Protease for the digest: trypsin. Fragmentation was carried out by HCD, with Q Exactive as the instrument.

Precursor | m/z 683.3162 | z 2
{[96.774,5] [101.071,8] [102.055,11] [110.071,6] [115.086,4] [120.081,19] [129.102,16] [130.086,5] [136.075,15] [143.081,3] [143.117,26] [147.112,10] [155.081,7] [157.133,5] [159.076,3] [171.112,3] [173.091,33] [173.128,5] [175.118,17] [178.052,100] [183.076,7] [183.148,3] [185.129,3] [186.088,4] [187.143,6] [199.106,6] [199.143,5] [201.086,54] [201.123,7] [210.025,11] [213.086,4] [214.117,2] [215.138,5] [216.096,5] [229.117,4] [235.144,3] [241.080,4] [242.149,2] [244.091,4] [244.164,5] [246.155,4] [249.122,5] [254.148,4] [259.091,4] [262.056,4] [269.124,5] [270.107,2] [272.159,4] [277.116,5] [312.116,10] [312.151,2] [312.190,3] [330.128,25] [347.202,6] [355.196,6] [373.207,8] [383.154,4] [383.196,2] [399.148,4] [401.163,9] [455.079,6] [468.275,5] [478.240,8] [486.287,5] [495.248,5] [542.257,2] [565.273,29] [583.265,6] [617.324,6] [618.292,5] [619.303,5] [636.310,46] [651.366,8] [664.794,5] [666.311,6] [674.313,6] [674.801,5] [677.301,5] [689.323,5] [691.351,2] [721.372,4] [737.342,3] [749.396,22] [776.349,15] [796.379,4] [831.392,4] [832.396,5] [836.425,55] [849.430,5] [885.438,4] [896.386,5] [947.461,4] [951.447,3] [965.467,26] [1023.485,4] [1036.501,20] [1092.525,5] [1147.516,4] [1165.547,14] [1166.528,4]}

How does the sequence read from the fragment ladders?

The neutral mass is 1364.618 Da for the 2+ precursor at m/z 683.3162.

y fragments, read from the C-terminus, starting with one water and one proton (19.018):
y1 175.118: +156.100 = R
y2 246.155: +71.037 = A
y3 347.202: +101.047 = T
y4 478.240: +131.038 = M
y5 565.273: +87.033 = S
y6 636.310: +71.037 = A
y7 749.396: +113.086 = L/I
y8 836.425: +87.029 = S
y9 965.467: +129.042 = E
y10 1036.501: +71.034 = A
y11 1165.547: +129.046 = E
MH+ - last y ion: 200.08 = maybe A + E; order not shown

Take a proton (1.007) as the start and read the b series from the N-terminus:
b2 201.086: +200.079 = maybe A + E; order not shown
b3 330.128: +129.042 = E
b4 401.163: +71.035 = A

That gives [200.079 Da]EAESLASMTAR; these steps do not settle the rest. Mass does not tell L from I, so L stands for either.

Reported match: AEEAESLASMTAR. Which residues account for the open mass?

200.079 = AE (calculated 200.080)
Peptide mass: 1364.624 Da (calculated).

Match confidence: 99%
Peaks accounted for:
mz,ion
836.43,y8
201.09,b2
636.31,y6
173.09,a2
565.27,y5
965.47,y9
330.13,b3
749.40,y7
1036.50,y10
175.12,y1
1165.55,y11
102.06,E immonium
312.12,b3-H2O
401.16,b4
478.24,y4
201.12,SL internal
183.08,b2-H2O
347.20,y3
674.31,prec-H2O++
674.80,prec-NH3++
157.13,LA-CO internal
173.13,SL-CO internal
254.15,SLA-H2O internal
246.16,y2
259.09,EE internal
272.16,SLA internal
383.15,b4-H2O
947.46,y9-H2O
241.08,EE-H2O internal
159.08,AS internal
185.13,LA internal